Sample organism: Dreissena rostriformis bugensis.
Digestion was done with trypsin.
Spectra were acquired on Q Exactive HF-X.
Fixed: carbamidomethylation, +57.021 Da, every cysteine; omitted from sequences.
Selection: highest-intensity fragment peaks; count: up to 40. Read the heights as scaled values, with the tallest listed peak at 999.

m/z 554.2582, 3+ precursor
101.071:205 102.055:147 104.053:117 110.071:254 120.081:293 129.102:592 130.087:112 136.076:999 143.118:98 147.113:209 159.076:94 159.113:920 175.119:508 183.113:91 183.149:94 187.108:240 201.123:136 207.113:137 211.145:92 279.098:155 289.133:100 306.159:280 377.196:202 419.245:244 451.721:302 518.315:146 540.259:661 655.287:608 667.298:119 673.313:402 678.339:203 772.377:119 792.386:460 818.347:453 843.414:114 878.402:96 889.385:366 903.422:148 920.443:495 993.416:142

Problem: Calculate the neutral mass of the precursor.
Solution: Neutral mass = 3 × (m/z − 1.00728) = 1659.753 Da.

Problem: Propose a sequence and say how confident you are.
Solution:
#1 GTEKQEVAYDYAMR: very high, 99%

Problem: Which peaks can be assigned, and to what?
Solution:
ion	m/z
y1 +R	175.119
y2 +M	306.159
y3 +A	377.196
y4 +Y	540.259
y5 +D	655.287
y6 +Y	818.347
y7 +A	889.385
b2 +GT	159.076
b6	673.313
b7 +V	772.377
b8 +A	843.414
y2-NH3	289.133
internal-YD	279.098
imm. Q	101.071
imm. E	102.055
imm. M	104.053
imm. Y	136.076

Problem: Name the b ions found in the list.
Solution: b2, b6, b7 and b8.

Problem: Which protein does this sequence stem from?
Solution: alpha-mannosidase (DPMN_035724, A0A9D4M9P2, Dreissena polymorpha), residues 743 to 756.

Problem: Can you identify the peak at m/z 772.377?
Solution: Ion: b7. m/z: 772.377. Corresponds to the first 7 residues (GTEKQEV), charge 1+.